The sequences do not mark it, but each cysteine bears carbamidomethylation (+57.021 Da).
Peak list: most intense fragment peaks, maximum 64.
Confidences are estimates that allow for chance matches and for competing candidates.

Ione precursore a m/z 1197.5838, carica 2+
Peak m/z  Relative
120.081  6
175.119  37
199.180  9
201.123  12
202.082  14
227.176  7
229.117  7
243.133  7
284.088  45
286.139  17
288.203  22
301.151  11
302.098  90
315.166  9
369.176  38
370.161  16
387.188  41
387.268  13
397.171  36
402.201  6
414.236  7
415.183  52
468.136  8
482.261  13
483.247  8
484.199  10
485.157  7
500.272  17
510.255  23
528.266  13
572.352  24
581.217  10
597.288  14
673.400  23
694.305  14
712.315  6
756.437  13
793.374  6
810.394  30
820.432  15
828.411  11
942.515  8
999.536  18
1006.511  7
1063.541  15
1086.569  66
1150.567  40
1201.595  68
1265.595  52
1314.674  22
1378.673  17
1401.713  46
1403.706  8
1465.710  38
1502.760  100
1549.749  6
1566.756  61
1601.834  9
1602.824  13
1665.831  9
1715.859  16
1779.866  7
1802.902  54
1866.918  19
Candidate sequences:
1. EGDLISNVTSIDSGWM(ox)TGQVLR, probability 99%
Modified residues: oxidation on M16
Monoisotopic mass: 2393.1533 Da
Mass error: -0.1 ppm
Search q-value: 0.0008
Residues whose order the peaks leave open: E1-D3, G18-Q19
Matched peaks:
m/z 175.119: y1 +R
m/z 288.203: y2 +L
m/z 387.268: y3 +V
m/z 572.352: y5 +GQ
m/z 673.400: y6 +T
m/z 820.432: y7 +M(ox)
m/z 1006.511: y8 +W
m/z 1063.541: y9 +G
m/z 1150.567: y10 +S
m/z 1265.595: y11 +D
m/z 1378.673: y12 +I
m/z 1465.710: y13 +S
m/z 1566.756: y14 +T
m/z 1665.831: y15 +V
m/z 1779.866: y16 +N
m/z 302.098: b3 +EGD
m/z 415.183: b4 +L
m/z 528.266: b5 +I
m/z 828.411: b8 +SNV
m/z 756.437: y7-CH4SO
m/z 942.515: y8-CH4SO
m/z 999.536: y9-CH4SO
m/z 1086.569: y10-CH4SO
m/z 1201.595: y11-CH4SO
m/z 1314.674: y12-CH4SO
m/z 1401.713: y13-CH4SO
m/z 1502.760: y14-CH4SO
m/z 1601.834: y15-CH4SO
m/z 1802.902: y17-CH4SO
m/z 284.088: b3-H2O
m/z 397.171: b4-H2O
m/z 510.255: b5-H2O
m/z 597.288: b6-H2O
m/z 712.315: b7-NH3
m/z 810.394: b8-H2O
m/z 387.188: a4
m/z 500.272: a5
m/z 199.180: internal LI-CO
m/z 201.123: internal IS
m/z 202.082: internal SN
m/z 227.176: internal LI
m/z 229.117: internal DL
m/z 286.139: internal GDL
m/z 301.151: internal SNV
m/z 315.166: internal ISN
m/z 402.201: internal SNVT
m/z 414.236: internal ISNV
m/z 1602.824: y15-CH4SO 13C

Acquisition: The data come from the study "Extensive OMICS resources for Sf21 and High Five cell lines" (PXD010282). Species listed for the study: Spodoptera frugiperda and Trichoplusia ni. The sample: strain: Sf21; material: cells; extract: tryptic peptides, high pH reversed-phase prefractionated; method: MaxQuant Andromeda peak list, HCD FTMS. The peptides result from digestion with trypsin. Processing: isotope clusters collapsed and converted to charge 1; other peaks left as measured.